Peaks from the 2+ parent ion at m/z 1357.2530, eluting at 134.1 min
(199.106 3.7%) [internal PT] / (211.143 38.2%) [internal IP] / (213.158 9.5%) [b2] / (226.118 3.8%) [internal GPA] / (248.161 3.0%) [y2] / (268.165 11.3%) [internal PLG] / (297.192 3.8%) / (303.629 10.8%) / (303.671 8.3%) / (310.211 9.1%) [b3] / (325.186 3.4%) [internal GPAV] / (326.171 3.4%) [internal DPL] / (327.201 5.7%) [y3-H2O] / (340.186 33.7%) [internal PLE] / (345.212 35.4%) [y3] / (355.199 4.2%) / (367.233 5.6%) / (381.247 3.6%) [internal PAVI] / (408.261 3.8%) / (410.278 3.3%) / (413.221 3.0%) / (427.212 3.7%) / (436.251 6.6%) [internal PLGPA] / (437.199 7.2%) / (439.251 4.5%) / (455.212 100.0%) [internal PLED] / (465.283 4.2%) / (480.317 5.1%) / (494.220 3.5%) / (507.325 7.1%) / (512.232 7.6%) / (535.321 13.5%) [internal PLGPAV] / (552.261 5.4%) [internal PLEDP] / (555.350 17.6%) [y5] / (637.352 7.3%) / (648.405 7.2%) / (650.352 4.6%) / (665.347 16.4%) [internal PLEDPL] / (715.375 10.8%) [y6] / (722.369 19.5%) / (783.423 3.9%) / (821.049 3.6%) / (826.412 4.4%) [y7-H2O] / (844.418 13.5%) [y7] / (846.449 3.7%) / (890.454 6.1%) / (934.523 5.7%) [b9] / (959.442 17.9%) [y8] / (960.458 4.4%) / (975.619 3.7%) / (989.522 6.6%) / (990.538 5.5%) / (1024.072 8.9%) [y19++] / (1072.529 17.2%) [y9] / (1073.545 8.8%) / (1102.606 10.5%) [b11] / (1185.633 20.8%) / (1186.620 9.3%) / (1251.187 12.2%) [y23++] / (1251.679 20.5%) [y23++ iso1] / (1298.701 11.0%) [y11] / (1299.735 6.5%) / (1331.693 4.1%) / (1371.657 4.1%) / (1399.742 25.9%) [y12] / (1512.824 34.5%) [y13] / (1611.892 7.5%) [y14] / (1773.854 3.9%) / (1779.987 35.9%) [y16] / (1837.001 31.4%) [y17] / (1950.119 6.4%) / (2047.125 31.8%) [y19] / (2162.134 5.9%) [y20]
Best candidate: VIPLEDPLGPAVITLLLDEC(cam)PLPTK (almost certain, 99%)
Chemical formula: C125H209N27O37S | Calculated monoisotopic mass: 2712.5023 Da | Cleavages seen: 17 of 24

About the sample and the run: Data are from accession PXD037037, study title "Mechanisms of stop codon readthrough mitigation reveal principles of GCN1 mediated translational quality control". Species listed for the study: Caenorhabditis elegans and Homo sapiens. The sample was digested using trypsin. Instrument: Q Exactive HF (fragmentation by HCD).